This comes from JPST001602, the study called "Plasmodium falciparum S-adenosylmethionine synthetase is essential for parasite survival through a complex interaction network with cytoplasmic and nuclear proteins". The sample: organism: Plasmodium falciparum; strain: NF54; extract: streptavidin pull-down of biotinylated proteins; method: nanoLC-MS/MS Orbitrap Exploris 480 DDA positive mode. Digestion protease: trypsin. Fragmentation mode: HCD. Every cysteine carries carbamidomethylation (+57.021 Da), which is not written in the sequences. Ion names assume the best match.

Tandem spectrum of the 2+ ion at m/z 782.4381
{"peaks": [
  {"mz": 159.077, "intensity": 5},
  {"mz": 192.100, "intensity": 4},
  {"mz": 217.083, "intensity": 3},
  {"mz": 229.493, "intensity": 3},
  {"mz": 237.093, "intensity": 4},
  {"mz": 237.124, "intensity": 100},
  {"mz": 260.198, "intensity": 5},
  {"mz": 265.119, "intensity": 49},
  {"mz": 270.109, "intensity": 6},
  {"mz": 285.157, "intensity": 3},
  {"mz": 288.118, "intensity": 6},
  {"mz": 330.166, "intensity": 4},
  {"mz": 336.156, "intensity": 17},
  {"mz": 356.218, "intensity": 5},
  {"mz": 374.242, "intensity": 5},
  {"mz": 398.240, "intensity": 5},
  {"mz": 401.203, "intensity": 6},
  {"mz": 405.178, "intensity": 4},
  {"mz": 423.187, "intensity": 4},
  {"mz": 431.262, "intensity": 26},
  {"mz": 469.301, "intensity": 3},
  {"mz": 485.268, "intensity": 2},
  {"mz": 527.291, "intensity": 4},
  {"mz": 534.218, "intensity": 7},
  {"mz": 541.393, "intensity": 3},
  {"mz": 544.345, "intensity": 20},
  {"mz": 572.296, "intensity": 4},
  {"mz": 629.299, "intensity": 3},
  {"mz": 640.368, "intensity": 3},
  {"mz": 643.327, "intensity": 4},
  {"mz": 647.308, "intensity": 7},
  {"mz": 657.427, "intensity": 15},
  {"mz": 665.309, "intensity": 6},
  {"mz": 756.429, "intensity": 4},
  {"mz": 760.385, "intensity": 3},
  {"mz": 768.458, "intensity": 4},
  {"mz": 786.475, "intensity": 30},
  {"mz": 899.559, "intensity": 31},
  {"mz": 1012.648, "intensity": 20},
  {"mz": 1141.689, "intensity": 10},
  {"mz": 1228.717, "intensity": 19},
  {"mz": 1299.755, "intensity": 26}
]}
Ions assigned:
y2 +IK: 260.20
y3 +N: 374.24
y4 +G: 431.26
y5 +I: 544.35
y6 +I: 657.43
y7 +E: 786.48
y8 +I: 899.56
y9 +L: 1012.65
y10 +E: 1141.69
y11 +S: 1228.72
y12 +A: 1299.76
b2 +TY: 265.12
b3 +A: 336.16
b4 +S: 423.19
b6 +EL: 665.31
y7-18: 768.46
b4-18: 405.18
b5-18: 534.22
b6-18: 647.31
b7-18: 760.39
a2: 237.12
int AS: 159.08
int SE: 217.08
int ASE-18: 270.11
int IGN: 285.16
int ASE: 288.12
int SEL: 330.17
int ELI: 356.22
int IIGN: 398.24
int ASEL: 401.20
int LIEI: 469.30
Rank 1: TYASELIEIIGNIK, 99%
Molecular formula: C71H118N16O23
Intensity explained: 92%
Backbone bonds with an ion: 11 of 13
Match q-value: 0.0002
Measured neutral mass: 1562.862 Da
Order not shown by the fragments: T1-Y2, I13-K14